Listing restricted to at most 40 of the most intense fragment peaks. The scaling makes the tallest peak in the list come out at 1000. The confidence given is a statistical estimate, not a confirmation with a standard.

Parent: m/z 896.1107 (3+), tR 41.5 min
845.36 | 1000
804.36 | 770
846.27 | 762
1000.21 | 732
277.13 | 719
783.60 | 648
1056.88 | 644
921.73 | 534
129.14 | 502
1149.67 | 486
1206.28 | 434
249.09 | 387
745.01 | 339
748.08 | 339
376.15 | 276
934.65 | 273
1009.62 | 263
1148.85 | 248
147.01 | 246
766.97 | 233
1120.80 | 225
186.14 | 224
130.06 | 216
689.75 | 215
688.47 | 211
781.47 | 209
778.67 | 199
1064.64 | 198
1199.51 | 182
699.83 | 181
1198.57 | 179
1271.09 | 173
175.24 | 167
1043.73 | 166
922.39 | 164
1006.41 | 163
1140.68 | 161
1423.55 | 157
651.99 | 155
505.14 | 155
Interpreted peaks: 129.14 is y1-H2O | 147.01 is y1 | 249.09 is a2 | 277.13 is b2 | 376.15 is y4 | 505.14 is y5 | 651.99 is y15^2+ | 688.47 is b6 | 689.75 is b21^3+ | 745.01 is y17^2+ | 748.08 is y8 | 778.67 is b15^2+ | 804.36 is y25^3+ or y18-H2O^2+ | 845.36 is y9 | 921.73 is b18^2+ | 934.65 is y20^2+ | 1000.21 is y21^2+ | 1056.88 is y22^2+ | 1120.80 is y23^2+ | 1148.85 is y24^2+ | 1198.57 is b10 | 1271.09 is b26^2+
Possible sequences:
1. FELGKLMELHGEGGGTGKPAGDETGAK - 98%
Elemental formula: C115H184N32O40S
Calculated monoisotopic mass: 2685.3068 Da
Precursor error: +1.3 ppm
Share of listed intensity explained: 63%
Cleavages seen: 15 of 26
Protein: Small ribosomal subunit protein eS1A (rps3a-a, Q801S3)
Location: 223-249
Neutral mass: 2685.310 Da
Residues the ladder does not order: F1-E2, E8-H10, G11-E12, T16-K18, A20-G21, T24-A26

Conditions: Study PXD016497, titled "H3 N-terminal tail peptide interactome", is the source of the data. This sample is of Xenopus laevis origin. Experimental condition: material: egg extract; extract: biotinylated H3.3 N-terminal tail peptide pull-down, streptavidin beads. Digestion: trypsin. Acquired on Orbitrap Fusion with HCD. Low-resolution MS/MS; allow 0.5 m/z on fragment masses.